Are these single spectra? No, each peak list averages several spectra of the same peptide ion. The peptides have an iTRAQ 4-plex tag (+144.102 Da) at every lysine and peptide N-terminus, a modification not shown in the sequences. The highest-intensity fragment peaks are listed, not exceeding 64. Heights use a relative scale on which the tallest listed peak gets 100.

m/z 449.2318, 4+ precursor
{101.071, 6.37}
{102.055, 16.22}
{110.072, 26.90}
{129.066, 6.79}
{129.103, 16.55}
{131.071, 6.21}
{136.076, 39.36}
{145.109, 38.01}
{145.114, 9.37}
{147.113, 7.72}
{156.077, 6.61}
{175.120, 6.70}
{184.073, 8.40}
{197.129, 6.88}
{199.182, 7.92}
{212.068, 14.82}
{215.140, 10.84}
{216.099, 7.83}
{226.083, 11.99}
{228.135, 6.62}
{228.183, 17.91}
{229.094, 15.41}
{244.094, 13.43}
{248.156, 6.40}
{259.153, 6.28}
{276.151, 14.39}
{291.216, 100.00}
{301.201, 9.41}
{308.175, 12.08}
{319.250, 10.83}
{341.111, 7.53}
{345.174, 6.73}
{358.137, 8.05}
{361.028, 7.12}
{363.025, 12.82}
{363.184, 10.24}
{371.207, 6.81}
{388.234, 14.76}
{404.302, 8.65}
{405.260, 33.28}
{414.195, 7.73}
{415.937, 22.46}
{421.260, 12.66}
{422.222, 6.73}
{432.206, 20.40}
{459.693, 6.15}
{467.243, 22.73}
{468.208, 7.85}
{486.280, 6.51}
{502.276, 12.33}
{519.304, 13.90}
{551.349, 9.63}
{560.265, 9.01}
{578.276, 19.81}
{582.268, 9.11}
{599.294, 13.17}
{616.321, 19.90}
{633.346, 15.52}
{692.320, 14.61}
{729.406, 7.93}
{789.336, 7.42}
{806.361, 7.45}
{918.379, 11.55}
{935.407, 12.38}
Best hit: MSSQNNEIINNNK - confident
PTMs: only the fixed ones
Calculated monoisotopic mass: 1792.8981 Da
Explained intensity: 55%
Bonds covered: 10 of 12
Peak labels:
101.071 → Imm-Q
102.055 → Imm-E
145.109 → intact tag
216.099 → int SQ
226.083 → int NE-18
228.135 → int IN
229.094 → int NN
244.094 → int NE
248.156 → a1
276.151 → b1
291.216 → y1
345.174 → b2-18
358.137 → int NNE
363.184 → b2
388.234 → y2-17
405.260 → y2
422.222 → a3
432.206 → b3-18
502.276 → y3-17
519.304 → y3
560.265 → b4-18
578.276 → b4
616.321 → y4-17
633.346 → y4
692.320 → b5
729.406 → y5-17
789.336 → b6-17
806.361 → b6
918.379 → b7-17
935.407 → b7

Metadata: Organism(s): Plasmodium falciparum. Fragmentation: HCD.